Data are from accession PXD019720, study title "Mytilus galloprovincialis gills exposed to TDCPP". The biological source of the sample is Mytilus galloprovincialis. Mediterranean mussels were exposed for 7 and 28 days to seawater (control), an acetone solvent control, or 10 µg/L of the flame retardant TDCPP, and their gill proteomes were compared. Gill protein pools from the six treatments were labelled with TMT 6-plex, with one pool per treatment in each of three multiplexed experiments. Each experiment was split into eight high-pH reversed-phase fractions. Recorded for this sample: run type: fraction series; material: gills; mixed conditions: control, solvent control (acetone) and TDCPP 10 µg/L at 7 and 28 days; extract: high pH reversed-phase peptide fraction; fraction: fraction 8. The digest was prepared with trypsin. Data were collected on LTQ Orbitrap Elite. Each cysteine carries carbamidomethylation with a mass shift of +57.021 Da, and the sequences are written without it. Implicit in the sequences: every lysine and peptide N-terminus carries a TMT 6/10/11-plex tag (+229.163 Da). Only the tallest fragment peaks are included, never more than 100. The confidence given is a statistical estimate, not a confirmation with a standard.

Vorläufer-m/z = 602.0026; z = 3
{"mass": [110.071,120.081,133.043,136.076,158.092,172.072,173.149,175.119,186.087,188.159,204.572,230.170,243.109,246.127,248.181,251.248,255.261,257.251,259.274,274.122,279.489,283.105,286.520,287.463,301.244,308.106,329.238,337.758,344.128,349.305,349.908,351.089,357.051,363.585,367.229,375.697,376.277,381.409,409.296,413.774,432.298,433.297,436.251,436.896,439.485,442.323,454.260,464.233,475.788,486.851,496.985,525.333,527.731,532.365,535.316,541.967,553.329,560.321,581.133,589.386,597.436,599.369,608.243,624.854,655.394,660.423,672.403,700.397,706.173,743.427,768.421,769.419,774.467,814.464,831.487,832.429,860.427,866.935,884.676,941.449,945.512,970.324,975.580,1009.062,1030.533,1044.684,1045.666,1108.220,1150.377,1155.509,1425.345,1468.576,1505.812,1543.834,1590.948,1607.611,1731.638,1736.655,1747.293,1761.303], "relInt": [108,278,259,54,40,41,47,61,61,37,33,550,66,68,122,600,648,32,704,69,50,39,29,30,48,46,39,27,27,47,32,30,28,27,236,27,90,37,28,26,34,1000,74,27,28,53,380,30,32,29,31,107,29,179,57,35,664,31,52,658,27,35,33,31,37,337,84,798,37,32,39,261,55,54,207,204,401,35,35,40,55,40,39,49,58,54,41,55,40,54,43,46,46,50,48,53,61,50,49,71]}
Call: HSVFCLGNAGVGK [almost certain]
Molecular formula: C74[13C]8H132N20[15N]2O21S; Calculated mass: 1802.9867 Da; Backbone bonds with an ion: 12 of 12; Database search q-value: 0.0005; Neutral mass: 1802.986 Da; Residues the ladder does not order: none
Fragment matches:
110.071 imm(H)
120.081 imm(F)
133.043 imm(C(cam))
158.092 int. NA-CO
172.072 int. GN
186.087 int. NA
230.170 whole tag
243.109 int. GNA
246.127 int. CL-CO
274.122 int. CL
308.106 int. FC
367.229 b1
376.277 y1
433.297 y2
436.251 b2-H2O
454.260 b2
525.333 a3
532.365 y3
535.316 b3-H2O
553.329 b3
589.386 y4
660.423 y5
672.403 a4
700.397 b4
774.467 y6
814.464 y7-NH3
831.487 y7
832.429 a5
860.427 b5
1030.533 b7